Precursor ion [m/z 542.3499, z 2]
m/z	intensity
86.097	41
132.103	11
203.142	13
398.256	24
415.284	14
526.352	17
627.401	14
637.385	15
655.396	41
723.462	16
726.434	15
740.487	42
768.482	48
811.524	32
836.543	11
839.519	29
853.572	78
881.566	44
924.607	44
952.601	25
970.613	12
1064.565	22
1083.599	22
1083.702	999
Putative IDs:
- RLQKELLAL 0.95
Mods: none | Molecular formula: C49H90N14O13 | Precursor error: +3.8 ppm | Matched intensity: 89% | Protein: Ubiquitin-conjugating enzyme E2 W (UBE2W, Q96B02) | Protein positions: 7-15 | Taxon: Homo sapiens | Stretches of unproven order: R1-Q3
Fragment matches:
- 86.097: imm. L/I
- 132.103: y1
- 203.142: y2
- 398.256: b3
- 526.352: b4
- 627.401: a5
- 637.385: b5-18
- 655.396: b5
- 740.487: a6
- 768.482: b6
- 853.572: a7
- 881.566: b7
- 924.607: a8
- 952.601: b8
- 1083.702: prec

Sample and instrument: Source organism: Homo sapiens. Conditions of this sample: run type: fraction series; strain: SK-N-MC expressing HLA-A*02:01; material: cells; health: Ewing sarcoma; treatment: untreated; extract: HLA class I peptides (bb7.2 immunoprecipitation); fraction: 5. The workflow contained no protease digestion step. The mass spectrometer was Orbitrap Fusion.